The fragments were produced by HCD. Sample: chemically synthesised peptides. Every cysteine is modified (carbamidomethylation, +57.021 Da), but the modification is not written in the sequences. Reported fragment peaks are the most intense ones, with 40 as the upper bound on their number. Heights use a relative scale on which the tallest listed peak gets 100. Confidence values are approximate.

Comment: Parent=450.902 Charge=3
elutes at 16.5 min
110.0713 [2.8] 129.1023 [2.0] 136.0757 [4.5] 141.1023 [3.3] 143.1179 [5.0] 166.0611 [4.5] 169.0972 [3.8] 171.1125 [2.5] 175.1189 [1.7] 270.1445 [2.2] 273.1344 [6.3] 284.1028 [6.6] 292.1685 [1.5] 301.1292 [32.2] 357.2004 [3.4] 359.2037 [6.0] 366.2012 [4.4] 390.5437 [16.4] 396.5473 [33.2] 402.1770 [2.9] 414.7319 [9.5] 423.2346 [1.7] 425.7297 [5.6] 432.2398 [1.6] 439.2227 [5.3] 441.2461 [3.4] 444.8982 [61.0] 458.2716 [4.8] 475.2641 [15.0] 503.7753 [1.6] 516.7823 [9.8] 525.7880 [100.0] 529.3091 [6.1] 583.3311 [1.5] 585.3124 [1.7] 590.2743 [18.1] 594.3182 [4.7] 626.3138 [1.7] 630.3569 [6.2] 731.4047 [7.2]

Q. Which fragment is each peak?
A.
- 175.1189: y1 +R
- 425.7297: y7++
- 475.2641: y8++ +V
- 525.7880: y9++ +T
- 594.3182: y10++ +H
- 396.5473: y10+++
- 301.1292: b2 +YH
- 402.1770: b3 +T
- 583.3311: y5-NH3
- 292.1685: y5-NH3++
- 516.7823: y9-H2O++
- 585.3124: y10-H2O++
- 273.1344: a2
- 444.8982: parent-H2O+++
- 141.1023: internal PA-CO
- 169.0972: internal PA
- 110.0713: H immonium
- 136.0757: Y immonium

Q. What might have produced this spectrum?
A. YHTVSYPARTR (99%)